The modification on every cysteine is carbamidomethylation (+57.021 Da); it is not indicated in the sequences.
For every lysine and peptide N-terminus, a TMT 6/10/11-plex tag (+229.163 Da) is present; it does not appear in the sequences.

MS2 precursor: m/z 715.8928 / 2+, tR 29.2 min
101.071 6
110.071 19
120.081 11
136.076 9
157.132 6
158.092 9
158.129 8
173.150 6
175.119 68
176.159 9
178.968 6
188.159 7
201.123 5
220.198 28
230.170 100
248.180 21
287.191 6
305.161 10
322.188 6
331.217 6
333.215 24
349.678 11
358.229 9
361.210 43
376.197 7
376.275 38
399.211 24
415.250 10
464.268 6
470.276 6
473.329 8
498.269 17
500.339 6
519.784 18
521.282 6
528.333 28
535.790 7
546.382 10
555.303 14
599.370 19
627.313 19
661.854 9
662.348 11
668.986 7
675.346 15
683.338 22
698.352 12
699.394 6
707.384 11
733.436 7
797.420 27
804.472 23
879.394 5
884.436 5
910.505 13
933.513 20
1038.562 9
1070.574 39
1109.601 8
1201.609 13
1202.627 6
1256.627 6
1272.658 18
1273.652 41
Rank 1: MHEAVIQAFR (very high)
PTMs: only the fixed ones; Chemical formula: C61[13C]4H104N17[15N]O16S; Error: +0.5 ppm; Intensity explained: 58%; Cleavages seen: 9 of 9; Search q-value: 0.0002; Observed mass: 1429.771 Da; Order taken from the database: none
Fragment assignments:
101.071 6 imm. Q
110.071 19 imm. H
120.081 11 imm. F
136.076 9 none
157.132 6 none
158.092 9 y1-17
158.129 8 none
173.150 6 none
175.119 68 y1
176.159 9 none
178.968 6 none
188.159 7 none
201.123 5 none
220.198 28 none
230.170 100 tag ion
248.180 21 none
287.191 6 none
305.161 10 y2-17
322.188 6 y2
331.217 6 none
333.215 24 a1
349.678 11 none
358.229 9 none
361.210 43 b1
376.197 7 y3-17
376.275 38 none
399.211 24 b5(2+)
415.250 10 none
464.268 6 none
470.276 6 a2
473.329 8 none
498.269 17 b2
500.339 6 none
519.784 18 b7(2+)
521.282 6 y4
528.333 28 none
535.790 7 y9(2+)
546.382 10 none
555.303 14 b8(2+)
599.370 19 none
627.313 19 b3
661.854 9 none
662.348 11 none
668.986 7 none
675.346 15 none
683.338 22 none
698.352 12 b4
699.394 6 none
707.384 11 precursor-17(2+)
733.436 7 y6
797.420 27 b5
804.472 23 y7
879.394 5 none
884.436 5 none
910.505 13 b6
933.513 20 y8
1038.562 9 b7
1070.574 39 y9
1109.601 8 b8
1201.609 13 none
1202.627 6 none
1256.627 6 none
1272.658 18 none
1273.652 41 none

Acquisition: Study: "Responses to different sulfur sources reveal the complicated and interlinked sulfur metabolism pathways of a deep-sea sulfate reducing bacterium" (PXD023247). Sample origin: Oceanidesulfovibrio marinus. Sample details: run type: fraction series; strain: CS1; material: cells. Proteins were digested with trypsin. Instrument: Q Exactive Plus; fragmentation: HCD.